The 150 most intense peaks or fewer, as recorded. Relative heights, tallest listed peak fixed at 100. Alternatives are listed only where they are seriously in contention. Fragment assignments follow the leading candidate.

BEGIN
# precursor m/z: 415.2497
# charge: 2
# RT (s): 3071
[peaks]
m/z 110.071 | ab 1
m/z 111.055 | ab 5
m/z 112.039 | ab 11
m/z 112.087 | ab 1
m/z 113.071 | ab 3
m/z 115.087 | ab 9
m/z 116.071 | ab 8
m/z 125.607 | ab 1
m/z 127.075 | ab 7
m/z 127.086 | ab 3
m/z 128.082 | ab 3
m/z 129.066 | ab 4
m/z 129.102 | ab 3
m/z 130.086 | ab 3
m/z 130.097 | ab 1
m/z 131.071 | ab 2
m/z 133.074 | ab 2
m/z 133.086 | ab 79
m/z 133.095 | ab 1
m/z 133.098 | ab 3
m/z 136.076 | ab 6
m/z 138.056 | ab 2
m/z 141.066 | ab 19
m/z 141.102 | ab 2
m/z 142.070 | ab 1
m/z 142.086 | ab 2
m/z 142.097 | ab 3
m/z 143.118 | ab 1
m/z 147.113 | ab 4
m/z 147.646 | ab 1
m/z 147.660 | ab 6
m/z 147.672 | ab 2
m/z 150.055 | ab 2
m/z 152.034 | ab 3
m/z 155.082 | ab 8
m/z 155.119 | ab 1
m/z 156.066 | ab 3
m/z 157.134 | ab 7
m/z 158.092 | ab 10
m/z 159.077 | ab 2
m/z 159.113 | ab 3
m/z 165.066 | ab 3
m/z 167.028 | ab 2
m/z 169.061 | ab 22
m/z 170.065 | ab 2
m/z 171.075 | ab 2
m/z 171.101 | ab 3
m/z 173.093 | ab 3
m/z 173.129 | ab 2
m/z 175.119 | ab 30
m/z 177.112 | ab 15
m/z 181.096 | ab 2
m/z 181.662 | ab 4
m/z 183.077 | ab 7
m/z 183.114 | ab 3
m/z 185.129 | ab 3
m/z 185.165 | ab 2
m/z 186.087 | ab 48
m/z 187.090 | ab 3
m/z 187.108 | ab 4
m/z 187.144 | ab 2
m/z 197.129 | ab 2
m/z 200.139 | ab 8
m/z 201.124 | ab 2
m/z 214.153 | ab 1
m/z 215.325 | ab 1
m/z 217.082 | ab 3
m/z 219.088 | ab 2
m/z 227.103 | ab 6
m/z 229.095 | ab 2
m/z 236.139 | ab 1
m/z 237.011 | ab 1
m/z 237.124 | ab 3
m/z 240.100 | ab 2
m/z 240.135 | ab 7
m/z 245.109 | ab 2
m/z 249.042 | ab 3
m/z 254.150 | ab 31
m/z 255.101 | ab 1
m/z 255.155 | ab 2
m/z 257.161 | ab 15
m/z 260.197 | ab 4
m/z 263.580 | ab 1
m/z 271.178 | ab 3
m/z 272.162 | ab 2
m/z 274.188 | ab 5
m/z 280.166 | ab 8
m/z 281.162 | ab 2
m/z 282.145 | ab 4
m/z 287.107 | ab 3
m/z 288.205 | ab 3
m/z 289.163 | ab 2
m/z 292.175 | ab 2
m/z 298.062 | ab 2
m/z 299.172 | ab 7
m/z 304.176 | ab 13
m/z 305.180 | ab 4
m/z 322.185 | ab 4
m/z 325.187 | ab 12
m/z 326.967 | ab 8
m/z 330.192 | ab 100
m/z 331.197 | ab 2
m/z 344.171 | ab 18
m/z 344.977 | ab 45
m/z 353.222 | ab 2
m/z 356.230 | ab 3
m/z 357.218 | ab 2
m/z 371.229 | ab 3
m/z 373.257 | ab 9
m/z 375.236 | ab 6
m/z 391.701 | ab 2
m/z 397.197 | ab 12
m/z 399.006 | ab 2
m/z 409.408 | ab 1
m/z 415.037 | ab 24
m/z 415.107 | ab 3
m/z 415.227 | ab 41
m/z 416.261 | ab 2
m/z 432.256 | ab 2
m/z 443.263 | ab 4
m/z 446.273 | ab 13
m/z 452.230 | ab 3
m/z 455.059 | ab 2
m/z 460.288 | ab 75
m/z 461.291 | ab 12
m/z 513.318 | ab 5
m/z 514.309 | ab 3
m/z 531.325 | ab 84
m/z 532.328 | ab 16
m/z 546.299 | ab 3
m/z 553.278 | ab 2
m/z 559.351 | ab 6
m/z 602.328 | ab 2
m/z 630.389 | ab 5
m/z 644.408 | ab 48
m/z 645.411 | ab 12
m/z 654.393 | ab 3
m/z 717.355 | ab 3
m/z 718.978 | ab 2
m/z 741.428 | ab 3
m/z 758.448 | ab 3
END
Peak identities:
mz,ion
175.119,y1
274.188,y2
373.257,y3
460.288,y4
531.325,y5
644.408,y6
758.448,y7
186.087,b2
299.172,b3
257.161,y2-17
356.230,y3-17
443.263,y4-17
513.318,y5-18
741.428,y7-17
169.061,b2-17
281.162,b3-18
282.145,b3-17
158.092,a2
271.178,a3
254.150,int. LAS-18
272.162,int. LAS
371.229,int. LASV
112.087,Imm-R-17
170.065,b2-17+i
187.090,b2+i
255.155,int. LAS-18+i
461.291,y4+i
532.328,y5+i
645.411,y6+i
Possible peptides:
* ANLASVVR | confident
Elemental formula: C35H64N12O11
Monoisotopic mass: 828.4818 Da
Mass error: +3.7 ppm
Explained intensity: 39%
Protein's organism: Mycobacterium tuberculosis
Stretches of unproven order: none

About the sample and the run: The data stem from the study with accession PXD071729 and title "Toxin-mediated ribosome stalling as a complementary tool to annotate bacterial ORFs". Sample species: Mycobacterium tuberculosis H37Rv. Peptides were generated by digestion with trypsin. Acquisition was done on Orbitrap Eclipse.